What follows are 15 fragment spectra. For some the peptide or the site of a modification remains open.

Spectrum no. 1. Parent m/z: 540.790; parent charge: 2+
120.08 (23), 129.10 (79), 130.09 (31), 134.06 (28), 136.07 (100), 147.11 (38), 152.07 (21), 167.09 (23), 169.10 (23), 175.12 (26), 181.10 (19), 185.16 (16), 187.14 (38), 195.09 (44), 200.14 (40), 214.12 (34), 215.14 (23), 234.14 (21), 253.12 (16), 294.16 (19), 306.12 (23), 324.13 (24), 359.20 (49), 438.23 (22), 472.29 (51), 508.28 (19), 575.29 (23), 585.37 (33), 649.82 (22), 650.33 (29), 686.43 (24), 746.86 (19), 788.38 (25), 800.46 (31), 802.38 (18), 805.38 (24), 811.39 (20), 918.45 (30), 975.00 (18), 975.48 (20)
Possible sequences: no peptide assigned

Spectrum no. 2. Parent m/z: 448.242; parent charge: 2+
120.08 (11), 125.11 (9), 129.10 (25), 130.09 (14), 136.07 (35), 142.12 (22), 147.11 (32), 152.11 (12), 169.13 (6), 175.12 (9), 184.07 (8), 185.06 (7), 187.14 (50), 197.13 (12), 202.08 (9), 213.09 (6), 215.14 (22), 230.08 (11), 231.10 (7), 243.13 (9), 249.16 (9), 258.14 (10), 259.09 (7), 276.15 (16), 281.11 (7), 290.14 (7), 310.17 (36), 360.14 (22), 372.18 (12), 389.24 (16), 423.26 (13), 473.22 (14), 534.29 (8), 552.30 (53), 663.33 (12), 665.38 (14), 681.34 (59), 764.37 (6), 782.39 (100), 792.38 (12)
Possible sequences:
#1 LTEELYK (0.98)
Modified residues: none
Order not fixed by the main ion series: none
Assignments:
129.10	y1-H2O
130.09	y1-NH3
136.07	immonium Y
147.11	y1
187.14	a2
197.13	b2-H2O
213.09	int. TE-H2O
215.14	b2
231.10	int. TE
243.13	int. EL
259.09	int. EE
310.17	y2
360.14	int. TEE
372.18	int. EEL
423.26	y3
473.22	b4
534.29	y4-H2O
552.30	y4
663.33	y5-H2O
681.34	y5
764.37	y6-H2O
782.39	y6

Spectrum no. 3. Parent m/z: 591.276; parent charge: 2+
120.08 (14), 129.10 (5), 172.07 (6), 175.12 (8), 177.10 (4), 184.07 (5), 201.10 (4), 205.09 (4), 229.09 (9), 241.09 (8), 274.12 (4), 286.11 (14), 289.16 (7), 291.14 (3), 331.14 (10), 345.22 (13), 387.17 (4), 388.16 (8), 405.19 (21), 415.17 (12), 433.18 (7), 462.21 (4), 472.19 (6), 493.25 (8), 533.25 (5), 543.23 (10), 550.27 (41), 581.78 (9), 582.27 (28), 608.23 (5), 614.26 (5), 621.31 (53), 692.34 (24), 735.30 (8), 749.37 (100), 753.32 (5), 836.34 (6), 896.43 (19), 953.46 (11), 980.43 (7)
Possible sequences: unassigned

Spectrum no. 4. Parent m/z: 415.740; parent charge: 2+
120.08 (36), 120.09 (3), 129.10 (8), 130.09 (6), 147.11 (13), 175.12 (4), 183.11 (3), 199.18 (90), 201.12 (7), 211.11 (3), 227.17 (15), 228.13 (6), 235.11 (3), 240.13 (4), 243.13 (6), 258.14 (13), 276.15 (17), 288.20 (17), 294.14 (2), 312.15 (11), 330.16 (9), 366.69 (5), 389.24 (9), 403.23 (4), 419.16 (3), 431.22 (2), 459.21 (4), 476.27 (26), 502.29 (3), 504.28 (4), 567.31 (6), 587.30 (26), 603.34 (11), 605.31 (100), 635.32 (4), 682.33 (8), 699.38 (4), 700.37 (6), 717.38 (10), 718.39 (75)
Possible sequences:
#1 INTVDIR (0.90)
Modified residues: none
Order not fixed by the main ion series: none
Assignments:
175.12	y1
211.11	b2-NH3
228.13	b2
288.20	y2
312.15	b3-NH3
403.23	y3
502.29	y4
603.34	y5
699.38	y6-H2O
700.37	y6-NH3
717.38	y6

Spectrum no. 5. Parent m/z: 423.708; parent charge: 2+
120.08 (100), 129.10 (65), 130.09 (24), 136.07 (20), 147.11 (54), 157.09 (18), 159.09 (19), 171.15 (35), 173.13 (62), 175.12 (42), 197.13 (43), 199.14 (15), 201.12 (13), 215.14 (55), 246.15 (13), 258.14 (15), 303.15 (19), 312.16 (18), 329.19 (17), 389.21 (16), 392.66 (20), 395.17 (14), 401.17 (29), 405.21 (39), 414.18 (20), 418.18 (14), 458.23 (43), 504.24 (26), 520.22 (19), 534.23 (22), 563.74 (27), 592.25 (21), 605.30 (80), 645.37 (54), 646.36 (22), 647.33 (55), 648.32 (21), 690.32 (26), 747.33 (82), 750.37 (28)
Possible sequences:
#1 VGWDNQK (0.95)
Modified residues: none
Order not fixed by the main ion series: N5-Q6
Assignments:
129.10	a2
130.09	y1-NH3
147.11	y1
157.09	b2
159.09	immonium W
258.14	y2-NH3
389.21	y3
504.24	y4
690.32	y5
747.33	y6

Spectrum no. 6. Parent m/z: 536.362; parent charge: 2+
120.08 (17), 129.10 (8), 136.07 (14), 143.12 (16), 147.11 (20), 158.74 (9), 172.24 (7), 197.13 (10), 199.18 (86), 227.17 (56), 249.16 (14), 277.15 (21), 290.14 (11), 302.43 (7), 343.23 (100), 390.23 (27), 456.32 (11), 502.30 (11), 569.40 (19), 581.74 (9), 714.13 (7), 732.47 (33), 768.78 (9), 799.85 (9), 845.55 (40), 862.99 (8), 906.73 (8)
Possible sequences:
#1 ILIYLIPVK (0.98)
Modified residues: none
Order not fixed by the main ion series: P7-V8
Assignments:
129.10	y1-H2O
136.07	immonium Y
147.11	y1
197.13	int. PV
199.18	a2
227.17	b2
249.16	int. IY-CO
277.15	int. IY
343.23	y3
390.23	int. LIY
456.32	y4
569.40	y5
732.47	y6
845.55	y7

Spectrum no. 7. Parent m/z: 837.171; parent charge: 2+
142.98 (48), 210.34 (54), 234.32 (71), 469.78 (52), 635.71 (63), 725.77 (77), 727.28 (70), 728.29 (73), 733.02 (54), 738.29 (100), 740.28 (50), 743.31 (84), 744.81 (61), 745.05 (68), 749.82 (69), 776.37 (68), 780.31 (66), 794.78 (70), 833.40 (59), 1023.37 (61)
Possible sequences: no reliable match

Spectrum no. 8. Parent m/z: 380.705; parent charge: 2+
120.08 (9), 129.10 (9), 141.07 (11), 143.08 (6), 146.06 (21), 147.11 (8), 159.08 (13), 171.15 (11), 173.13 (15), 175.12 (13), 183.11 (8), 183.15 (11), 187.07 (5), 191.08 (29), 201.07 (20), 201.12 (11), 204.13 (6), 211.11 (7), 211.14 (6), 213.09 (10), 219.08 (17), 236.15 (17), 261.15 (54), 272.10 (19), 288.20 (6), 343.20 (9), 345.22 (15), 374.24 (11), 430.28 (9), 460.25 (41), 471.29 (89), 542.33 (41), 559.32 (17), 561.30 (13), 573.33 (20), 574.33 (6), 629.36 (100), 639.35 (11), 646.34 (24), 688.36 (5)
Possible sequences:
#1 MSAPINK (0.95)
Modified residues: none
Order not fixed by the main ion series: none
Assignments:
129.10	y1-H2O
141.07	int. SA-H2O
147.11	y1
159.08	int. SA
183.15	int. PI-CO
191.08	a2
201.07	b2-H2O
211.14	int. PI
219.08	b2
236.15	y4^2
261.15	y2
272.10	b3-H2O
374.24	y3
471.29	y4
542.33	y5
629.36	y6

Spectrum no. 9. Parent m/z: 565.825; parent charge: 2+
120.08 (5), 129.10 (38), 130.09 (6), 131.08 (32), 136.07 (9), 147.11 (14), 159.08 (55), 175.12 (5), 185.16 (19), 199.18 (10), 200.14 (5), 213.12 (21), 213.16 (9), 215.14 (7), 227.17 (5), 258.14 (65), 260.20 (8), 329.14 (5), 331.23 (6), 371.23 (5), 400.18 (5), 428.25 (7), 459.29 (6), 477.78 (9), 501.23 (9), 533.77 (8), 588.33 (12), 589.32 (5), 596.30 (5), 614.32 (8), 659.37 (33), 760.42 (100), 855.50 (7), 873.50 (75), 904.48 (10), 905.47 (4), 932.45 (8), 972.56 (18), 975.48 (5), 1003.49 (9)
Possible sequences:
#1 KELENEKLK (0.70)
#2 something unlisted (0.30)
Assignments:
129.10	y1-H2O
130.09	y1-NH3
147.11	y1
258.14	b2
260.20	y2
371.23	b3
428.25	y7-H2O^2
501.23	int. ENEK
596.30	b5-H2O
614.32	b5
760.42	y6
855.50	y7-H2O
873.50	y7

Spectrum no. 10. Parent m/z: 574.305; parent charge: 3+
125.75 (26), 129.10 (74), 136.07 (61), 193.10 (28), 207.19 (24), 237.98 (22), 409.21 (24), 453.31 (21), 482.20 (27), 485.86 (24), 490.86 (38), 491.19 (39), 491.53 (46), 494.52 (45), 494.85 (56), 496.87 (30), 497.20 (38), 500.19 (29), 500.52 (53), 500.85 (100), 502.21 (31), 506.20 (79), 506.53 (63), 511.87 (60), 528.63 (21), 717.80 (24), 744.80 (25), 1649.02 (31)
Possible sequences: no reliable match

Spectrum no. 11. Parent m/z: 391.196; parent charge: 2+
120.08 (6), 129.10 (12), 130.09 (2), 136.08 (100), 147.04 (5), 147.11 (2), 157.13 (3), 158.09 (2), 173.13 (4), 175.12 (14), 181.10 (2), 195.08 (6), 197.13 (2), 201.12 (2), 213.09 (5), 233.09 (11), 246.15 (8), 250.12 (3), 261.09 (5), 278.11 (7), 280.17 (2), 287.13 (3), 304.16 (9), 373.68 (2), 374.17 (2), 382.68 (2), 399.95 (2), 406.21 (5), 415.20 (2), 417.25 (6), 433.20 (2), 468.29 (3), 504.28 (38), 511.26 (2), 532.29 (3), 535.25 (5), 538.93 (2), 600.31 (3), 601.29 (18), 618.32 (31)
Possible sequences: no confident match

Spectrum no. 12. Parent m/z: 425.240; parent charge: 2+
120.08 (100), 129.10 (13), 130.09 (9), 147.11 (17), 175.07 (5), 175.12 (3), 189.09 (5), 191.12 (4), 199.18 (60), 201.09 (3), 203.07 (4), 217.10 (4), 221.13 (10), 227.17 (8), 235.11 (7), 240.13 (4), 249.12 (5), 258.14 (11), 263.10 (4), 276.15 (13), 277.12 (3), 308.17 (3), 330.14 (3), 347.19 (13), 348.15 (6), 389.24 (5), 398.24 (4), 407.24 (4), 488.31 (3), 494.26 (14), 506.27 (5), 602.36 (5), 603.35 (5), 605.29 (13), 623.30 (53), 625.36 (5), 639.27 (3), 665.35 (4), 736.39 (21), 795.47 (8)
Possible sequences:
#1 LIEFAEK (0.95)
Modified residues: none
Order not fixed by the main ion series: none
Assignments:
120.08	immonium F
129.10	y1-H2O
130.09	y1-NH3
147.11	y1
199.18	a2
201.09	int. AE
227.17	b2
249.12	int. EF-CO
258.14	y2-H2O
276.15	y2
277.12	int. EF
330.14	int. EFA-H2O
347.19	y3
348.15	int. EFA
494.26	y4
605.29	y5-H2O
623.30	y5
736.39	y6

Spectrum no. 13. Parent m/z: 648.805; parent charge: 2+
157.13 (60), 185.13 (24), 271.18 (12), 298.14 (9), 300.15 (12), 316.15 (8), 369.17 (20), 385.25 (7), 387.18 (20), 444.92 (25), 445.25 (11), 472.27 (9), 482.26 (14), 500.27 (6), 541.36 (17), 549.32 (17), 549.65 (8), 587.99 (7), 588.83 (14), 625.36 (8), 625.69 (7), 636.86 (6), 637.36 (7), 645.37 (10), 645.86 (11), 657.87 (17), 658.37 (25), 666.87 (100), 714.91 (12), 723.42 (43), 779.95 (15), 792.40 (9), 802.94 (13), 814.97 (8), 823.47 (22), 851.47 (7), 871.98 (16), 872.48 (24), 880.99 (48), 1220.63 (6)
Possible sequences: unknown

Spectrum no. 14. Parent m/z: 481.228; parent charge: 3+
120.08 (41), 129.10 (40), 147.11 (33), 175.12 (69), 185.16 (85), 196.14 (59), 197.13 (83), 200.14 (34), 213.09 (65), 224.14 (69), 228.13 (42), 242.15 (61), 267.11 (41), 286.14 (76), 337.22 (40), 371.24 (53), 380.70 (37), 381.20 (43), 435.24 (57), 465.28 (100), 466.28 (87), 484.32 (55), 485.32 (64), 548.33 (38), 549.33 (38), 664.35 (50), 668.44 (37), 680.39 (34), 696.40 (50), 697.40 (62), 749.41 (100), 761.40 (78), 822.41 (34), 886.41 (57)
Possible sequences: no reliable match

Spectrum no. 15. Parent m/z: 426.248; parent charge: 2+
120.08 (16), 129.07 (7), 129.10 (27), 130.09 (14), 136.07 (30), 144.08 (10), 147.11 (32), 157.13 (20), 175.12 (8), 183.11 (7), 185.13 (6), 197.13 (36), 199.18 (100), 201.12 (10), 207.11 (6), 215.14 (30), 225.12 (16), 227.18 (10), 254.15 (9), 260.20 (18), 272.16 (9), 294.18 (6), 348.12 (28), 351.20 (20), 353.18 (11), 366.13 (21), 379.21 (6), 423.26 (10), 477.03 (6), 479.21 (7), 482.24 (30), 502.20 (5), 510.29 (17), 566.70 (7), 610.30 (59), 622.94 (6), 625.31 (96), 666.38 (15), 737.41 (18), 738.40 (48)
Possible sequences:
#1 LIDSYLK (0.98)
Modified residues: none
Order not fixed by the main ion series: none
Assignments:
129.10	y1-H2O
130.09	y1-NH3
136.07	immonium Y
147.11	y1
199.18	a2
227.18	b2
260.20	y2
348.12	int. DSY-H2O
366.13	int. DSY
423.26	y3
479.21	int. IDSY
510.29	y4
625.31	y5
738.40	y6

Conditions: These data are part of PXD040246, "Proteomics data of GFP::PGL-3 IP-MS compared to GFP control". Species of origin: Caenorhabditis elegans. The sample: material: embryos; treatment: heat stress (26 °C); extract: GFP-Trap immunoprecipitation. Protease for the digest: trypsin. The spectra come from Orbitrap Exploris 480, and fragmentation was by HCD.